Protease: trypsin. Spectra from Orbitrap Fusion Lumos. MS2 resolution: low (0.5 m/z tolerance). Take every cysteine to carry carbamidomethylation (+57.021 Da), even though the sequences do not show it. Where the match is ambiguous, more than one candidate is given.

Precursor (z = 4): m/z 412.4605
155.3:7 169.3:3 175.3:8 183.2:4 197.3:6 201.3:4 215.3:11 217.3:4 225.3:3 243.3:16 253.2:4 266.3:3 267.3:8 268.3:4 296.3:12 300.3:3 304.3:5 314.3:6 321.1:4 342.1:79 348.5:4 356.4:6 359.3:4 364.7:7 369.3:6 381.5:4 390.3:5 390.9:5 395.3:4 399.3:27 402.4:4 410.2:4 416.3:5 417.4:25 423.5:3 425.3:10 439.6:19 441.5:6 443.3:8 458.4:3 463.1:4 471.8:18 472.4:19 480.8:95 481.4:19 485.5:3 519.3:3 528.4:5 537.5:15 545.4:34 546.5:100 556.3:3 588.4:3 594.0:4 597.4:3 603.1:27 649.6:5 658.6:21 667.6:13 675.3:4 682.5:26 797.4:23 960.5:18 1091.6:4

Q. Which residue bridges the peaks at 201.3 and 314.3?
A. Delta = 113.0; match: leucine or isoleucine (L/I) (residue mass 113.1).

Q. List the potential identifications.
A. EALELMYDHKIER 0.99

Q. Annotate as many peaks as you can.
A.
175.3	y1
304.3	y2
417.4	y3
545.4	y4
682.5	y5
342.1	y5 2+
797.4	y6
960.5	y7
480.8	y7 2+
1091.6	y8
546.5	y8 2+
603.1	y9 2+
667.6	y10 2+
201.3	b2
314.3	b3
443.3	b4
556.3	b5
471.8	y7-H2O 2+
537.5	y8-H2O 2+
658.6	y10-H2O 2+
183.2	b2-H2O
296.3	b3-H2O
425.3	b4-H2O
399.3	y6 2+ or y3-H2O
439.6	y10-H2O 3+ or y10-NH3 3+